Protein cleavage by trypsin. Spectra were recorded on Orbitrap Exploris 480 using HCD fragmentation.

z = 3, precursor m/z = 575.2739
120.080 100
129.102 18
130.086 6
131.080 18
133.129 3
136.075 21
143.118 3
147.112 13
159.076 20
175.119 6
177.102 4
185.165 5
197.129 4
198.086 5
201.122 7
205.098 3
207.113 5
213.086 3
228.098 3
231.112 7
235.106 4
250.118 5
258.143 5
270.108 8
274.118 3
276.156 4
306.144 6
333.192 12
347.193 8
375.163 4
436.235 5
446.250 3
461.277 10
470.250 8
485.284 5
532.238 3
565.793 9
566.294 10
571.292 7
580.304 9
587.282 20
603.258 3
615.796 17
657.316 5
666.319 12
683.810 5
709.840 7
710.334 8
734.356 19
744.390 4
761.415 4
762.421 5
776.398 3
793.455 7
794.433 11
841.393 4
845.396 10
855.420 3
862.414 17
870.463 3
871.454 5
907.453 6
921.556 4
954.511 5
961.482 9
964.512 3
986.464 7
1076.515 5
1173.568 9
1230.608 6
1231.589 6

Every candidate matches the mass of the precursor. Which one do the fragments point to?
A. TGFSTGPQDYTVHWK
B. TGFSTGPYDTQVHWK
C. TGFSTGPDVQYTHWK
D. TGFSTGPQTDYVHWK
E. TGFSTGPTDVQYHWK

Answer: C (TGFSTGPDVQYTHWK). Count the b and y ions that match: 12 for A, 12 for B, 16 for C, 12 for D and 12 for E.

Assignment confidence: 0.99
Identified fragments: 147.112 y1, 333.192 y2, 470.250 y3, 571.292 y4, 734.356 y5, 862.414 y6, 961.482 y7, 1076.515 y8, 1173.568 y9, 587.282 y9^2, 1230.608 y10, 615.796 y10^2, 666.319 y11^2, 709.840 y12^2, 159.076 b2, 306.144 b3, 129.102 y1-H2O, 130.086 y1-NH3, 845.396 y6-NH3, 657.316 y11-H2O^2, 375.163 b4-H2O, 131.080 a2, 177.102 GF-CO internal, 205.098 GF internal, 207.113 FS-CO internal, 213.086 PD internal, 235.106 FS internal, 270.108 GPD internal, 120.080 imm(F), 136.075 imm(Y)